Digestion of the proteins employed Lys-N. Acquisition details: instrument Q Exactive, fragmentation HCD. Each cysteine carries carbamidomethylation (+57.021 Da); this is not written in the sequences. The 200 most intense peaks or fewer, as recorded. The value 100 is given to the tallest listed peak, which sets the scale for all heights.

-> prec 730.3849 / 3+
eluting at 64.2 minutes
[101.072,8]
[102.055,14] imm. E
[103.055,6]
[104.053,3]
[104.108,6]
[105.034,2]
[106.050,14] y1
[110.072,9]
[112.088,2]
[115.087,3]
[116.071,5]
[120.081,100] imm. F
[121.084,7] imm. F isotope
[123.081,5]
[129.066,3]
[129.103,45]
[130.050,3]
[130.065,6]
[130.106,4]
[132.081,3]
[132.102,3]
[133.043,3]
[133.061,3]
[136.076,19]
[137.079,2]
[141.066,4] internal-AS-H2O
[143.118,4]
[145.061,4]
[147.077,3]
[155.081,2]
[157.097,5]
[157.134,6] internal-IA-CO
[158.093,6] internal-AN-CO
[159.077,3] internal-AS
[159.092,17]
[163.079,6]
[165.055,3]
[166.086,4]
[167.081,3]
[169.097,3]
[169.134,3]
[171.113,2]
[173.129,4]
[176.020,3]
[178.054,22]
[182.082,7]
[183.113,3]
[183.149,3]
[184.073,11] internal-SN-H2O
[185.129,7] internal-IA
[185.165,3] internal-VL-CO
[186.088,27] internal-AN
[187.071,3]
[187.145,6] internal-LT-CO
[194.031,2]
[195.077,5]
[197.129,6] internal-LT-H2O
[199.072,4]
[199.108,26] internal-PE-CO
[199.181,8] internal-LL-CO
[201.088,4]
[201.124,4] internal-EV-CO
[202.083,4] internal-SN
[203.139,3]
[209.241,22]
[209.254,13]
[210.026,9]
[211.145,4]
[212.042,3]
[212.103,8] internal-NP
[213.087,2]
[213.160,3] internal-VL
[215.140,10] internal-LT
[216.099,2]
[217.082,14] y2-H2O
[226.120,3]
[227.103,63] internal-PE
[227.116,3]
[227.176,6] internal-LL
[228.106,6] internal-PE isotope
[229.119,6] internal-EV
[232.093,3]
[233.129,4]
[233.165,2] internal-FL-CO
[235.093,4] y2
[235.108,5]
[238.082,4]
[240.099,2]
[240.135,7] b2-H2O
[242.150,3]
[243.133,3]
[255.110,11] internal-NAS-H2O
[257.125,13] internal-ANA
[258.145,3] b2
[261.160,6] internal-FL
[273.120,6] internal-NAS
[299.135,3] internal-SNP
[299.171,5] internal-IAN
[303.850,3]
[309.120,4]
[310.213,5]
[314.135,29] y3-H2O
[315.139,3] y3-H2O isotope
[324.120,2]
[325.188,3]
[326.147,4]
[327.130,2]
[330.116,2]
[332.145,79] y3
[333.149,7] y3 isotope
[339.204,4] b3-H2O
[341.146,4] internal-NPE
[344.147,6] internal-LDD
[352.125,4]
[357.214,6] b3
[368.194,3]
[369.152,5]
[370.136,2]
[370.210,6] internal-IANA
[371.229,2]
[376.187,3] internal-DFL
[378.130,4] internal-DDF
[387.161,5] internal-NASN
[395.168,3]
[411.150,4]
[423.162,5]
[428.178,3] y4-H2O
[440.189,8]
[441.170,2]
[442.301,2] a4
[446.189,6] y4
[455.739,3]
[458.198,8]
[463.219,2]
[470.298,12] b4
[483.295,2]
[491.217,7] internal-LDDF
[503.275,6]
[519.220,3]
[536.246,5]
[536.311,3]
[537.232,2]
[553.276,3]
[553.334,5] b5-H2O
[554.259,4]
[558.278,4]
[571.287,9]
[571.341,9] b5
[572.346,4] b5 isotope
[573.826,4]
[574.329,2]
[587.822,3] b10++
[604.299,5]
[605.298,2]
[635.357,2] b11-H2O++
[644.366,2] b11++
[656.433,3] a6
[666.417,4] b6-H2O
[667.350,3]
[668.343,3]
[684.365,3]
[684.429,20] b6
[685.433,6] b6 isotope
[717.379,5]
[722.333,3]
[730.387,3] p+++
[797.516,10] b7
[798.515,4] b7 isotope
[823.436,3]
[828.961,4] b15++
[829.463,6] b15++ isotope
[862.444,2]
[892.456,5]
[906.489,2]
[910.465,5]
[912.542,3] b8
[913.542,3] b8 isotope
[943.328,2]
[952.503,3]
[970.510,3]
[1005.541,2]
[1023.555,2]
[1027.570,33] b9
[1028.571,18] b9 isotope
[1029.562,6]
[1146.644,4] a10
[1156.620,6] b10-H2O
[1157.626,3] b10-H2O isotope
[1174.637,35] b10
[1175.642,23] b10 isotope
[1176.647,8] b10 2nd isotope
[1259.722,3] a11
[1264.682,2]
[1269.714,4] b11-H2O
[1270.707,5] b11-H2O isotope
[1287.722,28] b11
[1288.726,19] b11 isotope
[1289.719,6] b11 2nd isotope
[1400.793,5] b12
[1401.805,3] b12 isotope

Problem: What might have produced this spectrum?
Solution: KEVLTLLDDFLIANASNPES - 0.99